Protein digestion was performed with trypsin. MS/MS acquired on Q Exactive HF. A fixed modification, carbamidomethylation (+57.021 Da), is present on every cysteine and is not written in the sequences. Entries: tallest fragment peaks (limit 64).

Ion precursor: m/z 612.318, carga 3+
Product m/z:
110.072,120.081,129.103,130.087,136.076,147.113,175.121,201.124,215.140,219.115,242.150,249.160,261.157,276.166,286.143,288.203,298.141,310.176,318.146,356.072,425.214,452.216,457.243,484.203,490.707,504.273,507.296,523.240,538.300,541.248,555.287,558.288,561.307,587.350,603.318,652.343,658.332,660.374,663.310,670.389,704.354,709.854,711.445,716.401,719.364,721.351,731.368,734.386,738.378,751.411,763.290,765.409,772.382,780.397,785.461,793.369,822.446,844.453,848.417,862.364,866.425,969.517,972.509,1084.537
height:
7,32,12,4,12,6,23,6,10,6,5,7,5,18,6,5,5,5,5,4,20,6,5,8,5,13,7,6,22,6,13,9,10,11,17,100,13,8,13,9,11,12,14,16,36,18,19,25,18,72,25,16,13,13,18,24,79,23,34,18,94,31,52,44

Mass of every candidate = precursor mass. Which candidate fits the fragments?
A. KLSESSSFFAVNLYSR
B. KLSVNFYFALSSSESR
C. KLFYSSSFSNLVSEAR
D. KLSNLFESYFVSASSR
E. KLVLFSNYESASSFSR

The answer is A, KLSESSSFFAVNLYSR.

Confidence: 99%
Fragment assignments: 120.081 is F immonium | 136.076 is Y immonium | 175.121 is y1 | 201.124 is int(LS) | 219.115 is int(FA) | 425.214 is y3 | 538.300 is y4 | 652.343 is y5 | 719.364 is b7 | 734.386 is y6-NH3 | 751.411 is y6 | 822.446 is y7 | 848.417 is b8-H2O | 866.425 is b8 | 969.517 is y8 | 1084.537 is b10